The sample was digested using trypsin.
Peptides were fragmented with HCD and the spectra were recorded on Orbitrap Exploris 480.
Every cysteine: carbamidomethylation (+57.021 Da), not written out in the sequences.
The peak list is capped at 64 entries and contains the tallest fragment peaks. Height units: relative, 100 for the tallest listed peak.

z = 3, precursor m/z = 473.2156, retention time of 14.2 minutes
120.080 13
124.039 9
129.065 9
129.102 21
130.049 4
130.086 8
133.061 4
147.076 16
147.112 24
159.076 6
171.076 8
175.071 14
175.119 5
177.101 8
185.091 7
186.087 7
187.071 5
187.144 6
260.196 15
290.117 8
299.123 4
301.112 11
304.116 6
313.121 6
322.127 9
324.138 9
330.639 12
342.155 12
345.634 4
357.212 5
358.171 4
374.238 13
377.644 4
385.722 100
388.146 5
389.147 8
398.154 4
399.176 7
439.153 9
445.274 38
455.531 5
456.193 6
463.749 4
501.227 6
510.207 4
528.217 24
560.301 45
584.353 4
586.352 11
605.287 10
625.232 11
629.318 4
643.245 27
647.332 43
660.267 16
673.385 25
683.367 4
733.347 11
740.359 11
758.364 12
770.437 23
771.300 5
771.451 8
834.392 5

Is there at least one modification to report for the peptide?
No.

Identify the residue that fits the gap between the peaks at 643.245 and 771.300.
gap=128.055; residue=glutamine (Q); residue mass=128.059

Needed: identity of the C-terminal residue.
Lysine (K).

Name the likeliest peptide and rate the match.
1. GFHGEDQSDANLK, 0.99

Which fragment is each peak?
120.080 -> immonium F, 129.102 -> y1-H2O+, 130.086 -> y1-NH3+, 147.112 -> y1+, 159.076 -> int. GE-CO, 177.101 -> a2+, 186.087 -> int. AN, 187.071 -> int. GE, 260.196 -> y2+, 301.112 -> int. DAN, 313.121 -> b6-H2O++, 322.127 -> b6++, 342.155 -> b3+, 357.212 -> y3-NH3+, 374.238 -> y3+, 377.644 -> b7-NH3++, 388.146 -> int. SDAN, 399.176 -> b4+, 439.153 -> int. HGED, 445.274 -> y4+, 501.227 -> y9-H2O++, 510.207 -> b5-H2O+, 528.217 -> b5+, 560.301 -> y5+, 625.232 -> b6-H2O+, 629.318 -> y6-H2O+, 643.245 -> b6+, 647.332 -> y6+, 758.364 -> y7-NH3+, 771.300 -> b7+